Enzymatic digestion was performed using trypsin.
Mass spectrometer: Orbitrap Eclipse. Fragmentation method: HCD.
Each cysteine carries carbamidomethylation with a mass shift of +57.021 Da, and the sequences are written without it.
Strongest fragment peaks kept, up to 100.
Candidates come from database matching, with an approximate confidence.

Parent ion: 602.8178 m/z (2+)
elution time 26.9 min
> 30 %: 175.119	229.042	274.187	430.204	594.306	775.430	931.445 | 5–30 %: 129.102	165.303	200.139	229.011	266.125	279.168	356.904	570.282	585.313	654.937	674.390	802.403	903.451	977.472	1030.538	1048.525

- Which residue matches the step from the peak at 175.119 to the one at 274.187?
  Measured gap 99.068 versus residue mass 99.068: a match to valine (V).

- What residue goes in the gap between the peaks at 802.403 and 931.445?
  The observed gap, 129.042, agrees with the residue mass of glutamate (E), 129.043.

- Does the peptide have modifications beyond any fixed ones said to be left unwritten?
  No, none to report.

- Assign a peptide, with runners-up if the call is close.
  1. RASDTLSAEVR: 99%

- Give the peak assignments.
    175.12 y1
  274.19 y2
  430.20 b4
  594.31 parent-NH3 2+
  775.43 y7
  802.40 b8
  903.45 a9
  931.45 b9
  1048.53 y10